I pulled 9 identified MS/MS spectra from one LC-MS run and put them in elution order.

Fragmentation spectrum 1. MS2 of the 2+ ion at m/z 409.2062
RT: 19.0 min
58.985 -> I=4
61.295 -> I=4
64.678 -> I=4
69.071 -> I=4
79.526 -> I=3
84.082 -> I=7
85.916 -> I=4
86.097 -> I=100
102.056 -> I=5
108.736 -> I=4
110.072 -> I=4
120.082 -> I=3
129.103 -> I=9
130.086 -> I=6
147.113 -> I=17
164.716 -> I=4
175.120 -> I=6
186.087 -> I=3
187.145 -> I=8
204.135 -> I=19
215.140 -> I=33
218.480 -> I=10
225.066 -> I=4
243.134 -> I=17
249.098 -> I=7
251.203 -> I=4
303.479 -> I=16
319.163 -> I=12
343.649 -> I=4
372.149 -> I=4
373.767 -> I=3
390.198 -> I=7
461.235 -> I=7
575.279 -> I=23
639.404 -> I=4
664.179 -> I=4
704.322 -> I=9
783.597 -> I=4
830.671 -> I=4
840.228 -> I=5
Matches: {"IENAADGK": "confident"}
Labelled peaks:
ion	m/z
K-17 immonium	84.082
L/I immonium	86.097
E immonium	102.056
y1-18	129.103
y1-17	130.086
y1	147.113
int(NA)	186.087
y2	204.135
a2	215.140
b2	243.134
y3	319.163
int(NAAD)	372.149
y4	390.198
y5	461.235
y6	575.279
y7	704.322

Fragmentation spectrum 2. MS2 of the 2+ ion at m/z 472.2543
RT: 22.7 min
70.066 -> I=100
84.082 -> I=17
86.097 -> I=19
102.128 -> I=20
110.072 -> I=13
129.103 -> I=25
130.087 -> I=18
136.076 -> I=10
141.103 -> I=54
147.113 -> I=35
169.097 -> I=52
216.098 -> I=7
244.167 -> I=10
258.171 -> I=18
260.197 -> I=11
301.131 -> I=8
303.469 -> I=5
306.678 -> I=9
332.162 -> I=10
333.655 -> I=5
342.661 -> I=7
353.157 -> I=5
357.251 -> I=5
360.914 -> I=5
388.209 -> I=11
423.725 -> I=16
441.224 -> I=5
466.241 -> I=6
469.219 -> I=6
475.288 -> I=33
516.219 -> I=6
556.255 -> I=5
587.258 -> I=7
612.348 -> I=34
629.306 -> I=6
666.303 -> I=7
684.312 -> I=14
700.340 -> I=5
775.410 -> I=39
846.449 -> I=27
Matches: {"PAYHSQIK": "confident"}
Labelled peaks:
ion	m/z
P immonium	70.066
K-17 immonium	84.082
L/I immonium	86.097
H immonium	110.072
y1-18	129.103
y1-17	130.087
Y immonium	136.076
a2	141.103
y1	147.113
b2	169.097
int(SQ)	216.098
y2	260.197
int(YH)	301.131
y5^2	306.678
b3	332.162
b6-18^2	333.655
b6^2	342.661
int(HSQ)	353.157
y6^2	388.209
y7^2	423.725
a4	441.224
int(HSQI)	466.241
b4	469.219
y4	475.288
int(YHSQ)	516.219
b5	556.255
y5	612.348
b6-18	666.303
b6	684.312
y6	775.410
y7	846.449

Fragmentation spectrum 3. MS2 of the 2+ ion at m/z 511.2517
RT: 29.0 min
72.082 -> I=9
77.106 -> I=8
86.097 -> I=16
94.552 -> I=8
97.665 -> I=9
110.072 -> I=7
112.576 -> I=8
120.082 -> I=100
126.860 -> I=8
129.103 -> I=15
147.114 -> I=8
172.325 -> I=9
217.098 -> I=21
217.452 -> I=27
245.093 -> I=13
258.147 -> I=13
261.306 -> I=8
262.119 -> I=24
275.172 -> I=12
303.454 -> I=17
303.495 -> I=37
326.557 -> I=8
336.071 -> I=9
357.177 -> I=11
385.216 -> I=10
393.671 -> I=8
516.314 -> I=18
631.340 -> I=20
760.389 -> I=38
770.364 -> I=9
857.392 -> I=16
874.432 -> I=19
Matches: {"FNEDLQQK": "confident"}
Labelled peaks:
ion	m/z
L/I immonium	86.097
F immonium	120.082
y1-18	129.103
y1	147.114
b2-17	245.093
y2-17	258.147
b2	262.119
y2	275.172
int(DLQ)	357.177
y4	516.314
y5	631.340
y6	760.389
b7-18	857.392
y7	874.432

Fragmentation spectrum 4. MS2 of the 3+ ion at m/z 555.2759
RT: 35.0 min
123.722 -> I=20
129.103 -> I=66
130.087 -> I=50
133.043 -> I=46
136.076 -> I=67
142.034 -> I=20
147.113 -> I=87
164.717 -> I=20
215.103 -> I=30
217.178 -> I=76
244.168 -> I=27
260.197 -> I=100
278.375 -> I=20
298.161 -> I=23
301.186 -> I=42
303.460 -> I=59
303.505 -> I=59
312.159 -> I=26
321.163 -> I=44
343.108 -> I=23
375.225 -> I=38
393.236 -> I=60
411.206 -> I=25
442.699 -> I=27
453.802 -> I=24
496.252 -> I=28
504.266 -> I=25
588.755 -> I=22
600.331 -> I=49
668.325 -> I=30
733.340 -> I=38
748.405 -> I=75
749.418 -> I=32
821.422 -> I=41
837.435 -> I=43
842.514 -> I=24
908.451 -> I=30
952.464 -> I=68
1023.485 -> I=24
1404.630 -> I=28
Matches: {"RVHM[+15.9949]TADGYELDLK": "confident"}
Labelled peaks:
ion	m/z
y1-18	129.103
y1-17	130.087
Y immonium	136.076
y1	147.113
y2	260.197
b5-18^2	312.159
b5^2	321.163
y3	375.225
b3	393.236
b10^2	588.755
y5-17	600.331
y7	837.435
y8	952.464
b12	1404.630

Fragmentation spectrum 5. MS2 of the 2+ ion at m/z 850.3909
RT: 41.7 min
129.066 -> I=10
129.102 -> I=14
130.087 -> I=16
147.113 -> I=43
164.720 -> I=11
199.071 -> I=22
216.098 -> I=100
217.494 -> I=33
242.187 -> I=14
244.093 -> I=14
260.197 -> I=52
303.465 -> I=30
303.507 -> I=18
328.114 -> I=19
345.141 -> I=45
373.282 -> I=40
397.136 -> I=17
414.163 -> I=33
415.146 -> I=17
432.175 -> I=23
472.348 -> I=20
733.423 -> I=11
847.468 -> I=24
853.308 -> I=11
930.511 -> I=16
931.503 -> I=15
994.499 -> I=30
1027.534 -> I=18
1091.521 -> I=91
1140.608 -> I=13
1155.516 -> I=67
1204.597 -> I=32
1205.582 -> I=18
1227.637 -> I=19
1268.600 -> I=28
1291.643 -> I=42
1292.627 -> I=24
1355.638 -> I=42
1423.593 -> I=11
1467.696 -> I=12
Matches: {"TNESLC[+58.0055]M[+15.9949]NNM[+15.9949]VILK": "fairly confident"}
Labelled peaks:
ion	m/z
y1-18	129.102
y1-17	130.087
y1	147.113
b2-17	199.071
b2	216.098
y2-18	242.187
int(NE)	244.093
y2	260.197
b3-17	328.114
b3	345.141
y3	373.282
b4-18	414.163
b4-17	415.146
b4	432.175
y4	472.348
y6	733.423
y7	847.468
b7	853.308
y8-64	930.511
y8	994.499
y9-64	1091.521
y9	1155.516
y10	1268.600
y11-64	1291.643
y11	1355.638

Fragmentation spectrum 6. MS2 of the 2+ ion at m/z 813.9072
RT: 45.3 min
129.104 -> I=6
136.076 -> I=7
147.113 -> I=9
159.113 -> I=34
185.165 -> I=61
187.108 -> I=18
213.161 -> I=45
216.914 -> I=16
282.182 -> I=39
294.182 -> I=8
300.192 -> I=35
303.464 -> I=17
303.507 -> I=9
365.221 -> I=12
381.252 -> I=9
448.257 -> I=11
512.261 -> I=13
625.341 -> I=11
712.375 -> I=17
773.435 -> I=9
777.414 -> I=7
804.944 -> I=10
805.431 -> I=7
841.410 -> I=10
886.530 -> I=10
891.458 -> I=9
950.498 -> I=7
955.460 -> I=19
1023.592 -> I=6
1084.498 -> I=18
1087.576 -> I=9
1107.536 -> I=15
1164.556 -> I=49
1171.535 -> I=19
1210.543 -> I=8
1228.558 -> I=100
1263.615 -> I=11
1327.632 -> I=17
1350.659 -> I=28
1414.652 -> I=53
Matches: {"IVSVGSENESIM[+15.9949]AFK": "confident"}
Labelled peaks:
ion	m/z
y1-18	129.104
y1	147.113
int(VS-28)	159.113
a2	185.165
int(VS)	187.108
b2	213.161
b3-18	282.182
y2	294.182
b3	300.192
y3	365.221
b4-18	381.252
y4-64	448.257
y4	512.261
y5	625.341
y6	712.375
y7-64	777.414
y7	841.410
y8-64	891.458
y8	955.460
y9	1084.498
y10-64	1107.536
y11-64	1164.556
y10	1171.535
y11-18	1210.543
y11	1228.558
y12	1327.632
y13-64	1350.659
y13	1414.652

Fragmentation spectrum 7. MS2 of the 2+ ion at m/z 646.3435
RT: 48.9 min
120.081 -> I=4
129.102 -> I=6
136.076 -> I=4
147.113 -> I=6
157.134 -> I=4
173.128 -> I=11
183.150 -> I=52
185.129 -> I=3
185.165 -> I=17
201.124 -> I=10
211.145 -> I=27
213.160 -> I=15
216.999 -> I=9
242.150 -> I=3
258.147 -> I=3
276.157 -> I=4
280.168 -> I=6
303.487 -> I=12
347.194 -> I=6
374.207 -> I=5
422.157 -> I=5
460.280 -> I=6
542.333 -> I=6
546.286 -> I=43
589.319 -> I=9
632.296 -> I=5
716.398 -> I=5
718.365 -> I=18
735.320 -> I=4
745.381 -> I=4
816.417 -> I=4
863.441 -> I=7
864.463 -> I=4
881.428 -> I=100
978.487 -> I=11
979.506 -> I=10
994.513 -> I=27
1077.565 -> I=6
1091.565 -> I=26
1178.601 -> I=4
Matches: {"LSPIYEELAEK": "confident"}
Labelled peaks:
ion	m/z
y1-18	129.102
Y immonium	136.076
y1	147.113
int(LA-28)	157.134
a2	173.128
int(PI-28)	183.150
int(LA)	185.129
b2	201.124
int(PI)	211.145
y2-18	258.147
y2	276.157
b3-18	280.168
y3	347.194
int(PIY)	374.207
int(YEE)	422.157
y4	460.280
y9^2	546.286
y5	589.319
int(PIYEE)	632.296
y6	718.365
int(PIYEEL)	745.381
y7	881.428
y8	994.513
y9	1091.565
y10	1178.601

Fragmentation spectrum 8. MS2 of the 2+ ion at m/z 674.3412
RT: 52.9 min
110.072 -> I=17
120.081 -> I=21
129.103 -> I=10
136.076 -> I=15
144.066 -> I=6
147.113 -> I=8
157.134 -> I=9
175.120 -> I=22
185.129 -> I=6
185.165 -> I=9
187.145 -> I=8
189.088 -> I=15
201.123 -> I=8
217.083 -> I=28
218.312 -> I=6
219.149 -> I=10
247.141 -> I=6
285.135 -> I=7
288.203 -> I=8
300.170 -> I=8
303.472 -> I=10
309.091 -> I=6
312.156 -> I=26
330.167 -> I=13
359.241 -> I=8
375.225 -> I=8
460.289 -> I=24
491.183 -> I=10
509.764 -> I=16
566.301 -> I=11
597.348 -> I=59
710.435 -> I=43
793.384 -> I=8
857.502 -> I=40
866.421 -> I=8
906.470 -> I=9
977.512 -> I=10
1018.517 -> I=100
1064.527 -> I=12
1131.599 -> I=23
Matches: {"DTIC[+58.0055]FLHTALR": "fairly confident"}
Labelled peaks:
ion	m/z
H immonium	110.072
F immonium	120.081
int(AL-28)	157.134
y1	175.120
int(AL)	185.129
a2	189.088
b2	217.083
y2	288.203
int(C[+58.0055]F)	309.091
b3-18	312.156
b3	330.167
y3	359.241
y4	460.289
b4	491.183
y8^2	509.764
y9^2	566.301
y5	597.348
y6	710.435
y7	857.502
y8	1018.517
y9	1131.599

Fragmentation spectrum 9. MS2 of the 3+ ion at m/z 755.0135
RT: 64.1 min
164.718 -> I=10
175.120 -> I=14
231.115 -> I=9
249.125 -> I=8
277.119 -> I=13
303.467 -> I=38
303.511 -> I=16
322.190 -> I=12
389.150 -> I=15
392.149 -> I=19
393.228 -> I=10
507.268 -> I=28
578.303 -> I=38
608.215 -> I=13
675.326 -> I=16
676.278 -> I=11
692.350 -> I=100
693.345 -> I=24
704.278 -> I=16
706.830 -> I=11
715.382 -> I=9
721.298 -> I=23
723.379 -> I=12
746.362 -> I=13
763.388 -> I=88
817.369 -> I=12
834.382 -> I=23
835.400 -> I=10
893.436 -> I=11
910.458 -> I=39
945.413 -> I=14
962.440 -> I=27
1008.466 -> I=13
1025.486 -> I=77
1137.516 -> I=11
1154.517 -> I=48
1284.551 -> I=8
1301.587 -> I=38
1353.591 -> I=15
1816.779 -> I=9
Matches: {"FGQNC[+58.0055]LIQFEDFANANAFR": "fairly confident"}
Labelled peaks:
ion	m/z
y1	175.120
int(FE-28)	249.125
int(FE)	277.119
y2	322.190
int(NC[+58.0055]L)	389.150
int(FED)	392.149
y3	393.228
y4	507.268
y5	578.303
b5	608.215
y6-17	675.326
y6	692.350
b6-17	704.278
b6	721.298
y7-17	746.362
y7	763.388
b7-17	817.369
b7	834.382
y8-17	893.436
y8	910.458
b8-17	945.413
b8	962.440
y9-17	1008.466
y9	1025.486
y10-17	1137.516
y10	1154.517
y11-17	1284.551
y11	1301.587
b11	1353.591

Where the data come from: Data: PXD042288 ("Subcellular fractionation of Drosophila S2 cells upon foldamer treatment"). Organism(s): Drosophila melanogaster. Enzymatic digestion was performed using trypsin. The fragmentation method was HCD, and the measurements were made on Q Exactive HF.